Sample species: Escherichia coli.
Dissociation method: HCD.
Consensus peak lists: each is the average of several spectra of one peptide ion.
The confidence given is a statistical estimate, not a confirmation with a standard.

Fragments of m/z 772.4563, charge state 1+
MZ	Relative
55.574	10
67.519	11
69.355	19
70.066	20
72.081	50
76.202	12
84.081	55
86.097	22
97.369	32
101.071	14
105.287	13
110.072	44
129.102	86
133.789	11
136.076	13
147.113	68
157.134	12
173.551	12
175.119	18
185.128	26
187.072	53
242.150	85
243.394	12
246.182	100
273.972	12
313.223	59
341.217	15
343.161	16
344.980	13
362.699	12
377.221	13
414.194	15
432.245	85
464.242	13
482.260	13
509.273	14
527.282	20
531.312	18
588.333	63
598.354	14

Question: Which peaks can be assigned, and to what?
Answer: 147.113 y1 +K, 246.182 y2 +V, 432.245 y4 +GE, 531.312 y5 +V, 588.333 y6 +G, 185.128 b2 +AL, 242.150 b3 +G, 341.217 b4 +V, 527.282 b6 +GE, 129.102 y1-H2O, 509.273 b6-H2O, 157.134 a2, 313.223 a4, 187.072 int GE, 343.161 int GVGE, 72.081 imm. V, 84.081 imm. K-NH3, 86.097 imm. L/I

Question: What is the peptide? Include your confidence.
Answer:
#1 ALGVGEVK: almost certain

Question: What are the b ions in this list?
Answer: b2, b3, b4 and b6.

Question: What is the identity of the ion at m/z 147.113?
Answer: m/z: 147.113 | Ion: y1 | Description: the last residue (K), charge 1+